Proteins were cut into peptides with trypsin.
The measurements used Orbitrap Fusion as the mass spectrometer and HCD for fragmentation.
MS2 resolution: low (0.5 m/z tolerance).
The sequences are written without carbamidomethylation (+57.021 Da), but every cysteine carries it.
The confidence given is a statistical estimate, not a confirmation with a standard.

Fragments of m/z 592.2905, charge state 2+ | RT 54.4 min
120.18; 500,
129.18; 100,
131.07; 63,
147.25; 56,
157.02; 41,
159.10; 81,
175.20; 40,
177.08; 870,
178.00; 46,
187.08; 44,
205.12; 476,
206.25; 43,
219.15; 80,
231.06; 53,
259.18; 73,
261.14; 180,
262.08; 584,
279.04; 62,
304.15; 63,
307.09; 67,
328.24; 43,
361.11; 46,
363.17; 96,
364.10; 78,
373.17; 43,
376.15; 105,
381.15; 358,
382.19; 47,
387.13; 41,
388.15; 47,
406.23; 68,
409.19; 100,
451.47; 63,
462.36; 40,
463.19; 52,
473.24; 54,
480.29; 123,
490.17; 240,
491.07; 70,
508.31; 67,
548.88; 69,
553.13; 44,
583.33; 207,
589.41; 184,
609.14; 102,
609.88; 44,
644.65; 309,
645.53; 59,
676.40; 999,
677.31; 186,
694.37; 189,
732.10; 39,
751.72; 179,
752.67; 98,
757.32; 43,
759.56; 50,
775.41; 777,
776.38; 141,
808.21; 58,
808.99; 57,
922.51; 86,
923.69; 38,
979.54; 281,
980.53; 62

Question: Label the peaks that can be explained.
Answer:
| m/z | ion |
|---|---|
| 676.40 | y7 |
| 177.08 | a2 |
| 775.41 | y8 |
| 262.08 | b3 |
| 120.18 | F immonium |
| 205.12 | b2 |
| 381.15 | a4 |
| 979.54 | y10 |
| 490.17 | y5 or b5-H2O |
| 583.33 | prec-H2O^2+ |
| 694.37 | b7 |
| 677.31 | y7 iso1 |
| 589.41 | y6 |
| 261.14 | y3 |
| 776.38 | y8 iso1 |
| 480.29 | a5 |
| 376.15 | y4 |
| 409.19 | b4 |
| 129.18 | y1-H2O |
| 922.51 | y9 |
| 508.31 | b5 |
| 147.25 | y1 |
| 473.24 | y5-NH3 |
| 757.32 | y8-H2O |
| 923.69 | y9 iso1 |

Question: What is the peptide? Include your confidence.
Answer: GFGFVSVNDGGK
Probability: 99%

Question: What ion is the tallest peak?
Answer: That peak, m/z 676.40, is y7: the last 7 residues (SVNDGGK), charge 1+.